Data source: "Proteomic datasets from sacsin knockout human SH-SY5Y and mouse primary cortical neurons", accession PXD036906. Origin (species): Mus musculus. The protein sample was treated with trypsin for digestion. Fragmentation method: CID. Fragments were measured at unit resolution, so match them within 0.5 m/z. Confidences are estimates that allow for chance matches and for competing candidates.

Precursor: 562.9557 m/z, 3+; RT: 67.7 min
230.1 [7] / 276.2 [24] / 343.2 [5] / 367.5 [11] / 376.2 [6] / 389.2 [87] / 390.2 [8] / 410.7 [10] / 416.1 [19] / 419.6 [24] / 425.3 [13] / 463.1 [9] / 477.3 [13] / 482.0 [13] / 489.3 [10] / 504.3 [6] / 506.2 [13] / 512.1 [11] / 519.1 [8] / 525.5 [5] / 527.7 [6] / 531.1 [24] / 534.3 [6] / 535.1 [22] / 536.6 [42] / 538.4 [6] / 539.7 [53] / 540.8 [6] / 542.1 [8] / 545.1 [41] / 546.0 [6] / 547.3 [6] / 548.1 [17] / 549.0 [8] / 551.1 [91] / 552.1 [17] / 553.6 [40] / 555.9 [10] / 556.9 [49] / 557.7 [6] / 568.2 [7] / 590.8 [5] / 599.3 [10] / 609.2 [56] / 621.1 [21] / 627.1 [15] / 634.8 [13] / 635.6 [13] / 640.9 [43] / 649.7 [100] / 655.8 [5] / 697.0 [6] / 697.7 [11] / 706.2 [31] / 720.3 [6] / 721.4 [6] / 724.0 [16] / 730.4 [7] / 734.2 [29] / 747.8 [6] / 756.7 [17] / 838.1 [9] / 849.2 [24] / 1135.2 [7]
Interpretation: [TMT6plex]-LYDLDNDGYITR - 99%
Calculated monoisotopic mass: 1685.8464 Da; Mass error: -0.6 ppm; Intensity explained: 55%; Bonds covered: 11 of 11; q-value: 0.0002; Observed mass: 1685.845 Da
Fragment assignments: y2 = 276.2, b1 = 343.2, y3 = 389.2, y3 isotope = 390.2, y7-H2O++ = 410.7, y7++ = 419.6, y8++ = 477.3, b6++ = 482.0, b2 = 506.2, y4-NH3 = 535.1, b7++ = 539.7, parent-H2O+++ = 556.9, b8++ = 568.2, y5 = 609.2, b3 = 621.1, b9-H2O++ = 640.9, b9++ = 649.7, b10++ = 706.2, y6 = 724.0, b4 = 734.2, b11-H2O++ = 747.8, b11++ = 756.7, y7 = 838.1, b5 = 849.2